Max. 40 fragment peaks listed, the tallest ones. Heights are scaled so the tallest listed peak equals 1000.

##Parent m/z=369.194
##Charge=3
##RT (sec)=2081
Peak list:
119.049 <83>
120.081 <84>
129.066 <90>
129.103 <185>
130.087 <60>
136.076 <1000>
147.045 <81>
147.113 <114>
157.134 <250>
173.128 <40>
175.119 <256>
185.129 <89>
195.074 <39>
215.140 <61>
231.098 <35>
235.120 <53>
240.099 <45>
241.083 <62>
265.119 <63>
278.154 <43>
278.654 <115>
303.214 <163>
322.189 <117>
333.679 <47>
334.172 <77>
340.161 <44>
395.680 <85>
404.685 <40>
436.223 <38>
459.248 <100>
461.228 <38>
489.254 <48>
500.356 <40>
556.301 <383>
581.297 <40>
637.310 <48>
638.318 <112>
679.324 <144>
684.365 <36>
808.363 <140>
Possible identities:
1) LALEC[Carbamidomethyl]TDKR 99%
Modified residues: carbamidomethylation on C5
Cleavages seen: 5 of 8
From protein: Vinculin (A0A8R2M8N6)
Taxon: Bombyx mori
Neutral mass: 1104.560 Da
Residues the ladder does not order: L1-A2, C5-D7
Fragment annotation:
157.13  a2
175.12  y1
185.13  b2
303.21  y2
340.16  y5^2
395.68  y6-H2O^2
404.69  y6^2
461.23  y7^2
679.32  y5
808.36  y6

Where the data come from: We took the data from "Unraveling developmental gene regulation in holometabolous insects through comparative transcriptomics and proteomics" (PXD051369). The specimen is from Bombyx mori. Experimental condition: material: whole animal; time: pupa, day 3 post-pupation; stage: pupa. Protein digestion was performed with trypsin. These are HCD spectra acquired on Orbitrap Exploris 480.